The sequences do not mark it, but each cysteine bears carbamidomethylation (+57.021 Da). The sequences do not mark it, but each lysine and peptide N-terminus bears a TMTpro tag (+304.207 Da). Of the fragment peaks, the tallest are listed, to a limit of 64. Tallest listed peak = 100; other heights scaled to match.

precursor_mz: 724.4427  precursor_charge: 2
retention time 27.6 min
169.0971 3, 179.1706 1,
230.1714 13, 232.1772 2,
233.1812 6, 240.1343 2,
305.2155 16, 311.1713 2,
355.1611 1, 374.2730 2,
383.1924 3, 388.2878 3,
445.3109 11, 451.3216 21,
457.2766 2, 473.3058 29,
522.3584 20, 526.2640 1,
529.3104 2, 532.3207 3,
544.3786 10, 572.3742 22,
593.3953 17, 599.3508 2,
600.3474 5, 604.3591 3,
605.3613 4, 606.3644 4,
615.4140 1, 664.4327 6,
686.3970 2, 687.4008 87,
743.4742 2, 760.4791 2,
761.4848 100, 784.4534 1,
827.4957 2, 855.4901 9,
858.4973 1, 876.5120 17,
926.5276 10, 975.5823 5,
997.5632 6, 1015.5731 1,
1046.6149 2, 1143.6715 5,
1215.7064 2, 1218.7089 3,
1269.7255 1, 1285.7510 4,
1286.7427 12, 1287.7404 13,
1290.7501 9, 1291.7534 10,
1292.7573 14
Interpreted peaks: y1 (451.3216) | y2 (522.3584) | y3 (593.3953) | y4 (664.4327) | y5 (761.4848) | y6 (876.5120) | y7 (975.5823) | y8 (1046.6149) | b2 (473.3058) | b3 (572.3742) | b4 (687.4008) | b5 (784.4534) | b6 (855.4901) | b7 (926.5276) | b8 (997.5632) | y6-H2O (858.4973) | a1 (374.2730) | a2 (445.3109) | a3 (544.3786) | a6 (827.4957) | internal-PA (169.0971) | internal-PAA (240.1343) | internal-PAAA (311.1713) | internal-DPAA (355.1611) | internal-AVDP (383.1924) | intact tag (305.2155)
Assignment: PAVDPAAAK (confidence 0.99)
Mods: only the fixed ones; Chemical formula: C53[13C]14H112N12[15N]4O18; Precursor error: +1.2 ppm; Explained intensity: 75%; Bond coverage: 8 of 8; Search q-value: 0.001; Protein: Anamorsin (CIAPIN1, Q6FI81); Protein positions: 188-196; Observed mass: 1446.871 Da; Order not shown by the fragments: none

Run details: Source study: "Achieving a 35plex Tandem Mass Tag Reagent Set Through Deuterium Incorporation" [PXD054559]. The biological source of the sample is Homo sapiens. The study extends TMTpro isobaric tagging to a 35-plex set by adding deuterium-containing reporter variants, normalising non-deuterated and deuterated channels as separate sub-plexes joined by a bridge channel. The approach was applied to compare protein expression between human cell lines and to a cysteine chemoproteomics experiment for compounds binding Pin1 cysteine-113. Recorded for this sample: material: cells. enzyme=trypsin. Fragmentation | HCD.